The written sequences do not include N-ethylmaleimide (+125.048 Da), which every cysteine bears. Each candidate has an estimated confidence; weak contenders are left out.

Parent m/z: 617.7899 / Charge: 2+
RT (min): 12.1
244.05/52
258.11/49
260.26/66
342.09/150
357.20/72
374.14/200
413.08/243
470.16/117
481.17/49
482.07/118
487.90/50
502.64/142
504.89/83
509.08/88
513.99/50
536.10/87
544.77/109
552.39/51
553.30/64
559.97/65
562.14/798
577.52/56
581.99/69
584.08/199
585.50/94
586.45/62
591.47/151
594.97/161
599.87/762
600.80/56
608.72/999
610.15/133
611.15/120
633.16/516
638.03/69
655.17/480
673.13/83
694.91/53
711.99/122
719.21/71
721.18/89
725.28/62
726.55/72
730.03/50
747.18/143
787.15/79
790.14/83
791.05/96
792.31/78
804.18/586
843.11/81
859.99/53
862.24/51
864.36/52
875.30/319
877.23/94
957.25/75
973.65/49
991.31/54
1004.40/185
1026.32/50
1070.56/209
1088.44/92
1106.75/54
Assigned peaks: 374.14 [y(3) +NLK] | 562.14 [y(5) +GM] | 633.16 [y(6) +A] | 747.18 [y(7) +N] | 804.18 [y(8) +G] | 875.30 [y(9) +A] | 1004.40 [y(10) +E] | 502.64 [y(10)++] | 553.30 [y(11)++ +T] | 673.13 [b(7)] | 787.15 [y(8)-NH3] | 342.09 [b(3)-H2O] | 413.08 [b(4)-H2O] | 470.16 [b(5)-H2O] | 584.08 [b(6)-H2O] | 655.17 [b(7)-H2O] | 843.11 [b(9)-H2O] | 957.25 [b(10)-H2O] | 1088.44 [b(11) or y(11)-NH3] | 608.72 [precursor-H2O++]
Match: ETEAGNAGMNLK (confident, 99%)
Mods: none; Calculated monoisotopic mass: 1233.5660 Da; Error: -0.6 ppm; Share of listed intensity explained: 57%; Measured neutral mass: 1233.565 Da; Residues whose order the peaks leave open: G8-M9, N10-K12

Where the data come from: The digesting enzyme was trypsin. The instrument was Orbitrap Fusion Lumos, and the fragmentation method was CID. Fragments were measured at unit resolution, so match them within 0.5 m/z.